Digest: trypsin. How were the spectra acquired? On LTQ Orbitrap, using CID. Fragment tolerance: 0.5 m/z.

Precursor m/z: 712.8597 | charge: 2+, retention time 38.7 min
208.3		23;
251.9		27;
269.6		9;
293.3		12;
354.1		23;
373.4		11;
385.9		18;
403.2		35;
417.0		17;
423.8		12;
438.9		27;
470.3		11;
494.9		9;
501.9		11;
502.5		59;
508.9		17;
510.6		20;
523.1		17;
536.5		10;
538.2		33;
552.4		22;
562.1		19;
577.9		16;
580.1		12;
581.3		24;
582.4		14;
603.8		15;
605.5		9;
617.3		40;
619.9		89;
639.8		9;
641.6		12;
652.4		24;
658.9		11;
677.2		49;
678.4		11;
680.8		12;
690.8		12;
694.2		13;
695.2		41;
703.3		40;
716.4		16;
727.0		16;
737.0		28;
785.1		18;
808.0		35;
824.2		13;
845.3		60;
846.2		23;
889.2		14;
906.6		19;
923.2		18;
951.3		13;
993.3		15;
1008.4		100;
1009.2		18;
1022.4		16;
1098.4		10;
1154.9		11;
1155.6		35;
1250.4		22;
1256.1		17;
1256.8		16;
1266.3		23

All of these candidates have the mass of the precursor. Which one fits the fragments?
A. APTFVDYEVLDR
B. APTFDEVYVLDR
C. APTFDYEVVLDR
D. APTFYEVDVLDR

D - APTFYEVDVLDR.

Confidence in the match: near certain, 99%
Annotation: b3-H2O (251.9), y3 (403.2), b4 (417.0), y4 (502.5), b5-H2O (562.1), b5 (580.1), y5 (617.3), y10-H2O^2+ (619.9), y11^2+ (677.2), y6 (716.4), y7 (845.3), y7 M+1 (846.2), b8 (923.2), y8 (1008.4), y8 M+1 (1009.2), b9 (1022.4), y9 (1155.6), b11 (1250.4), y10 (1256.8)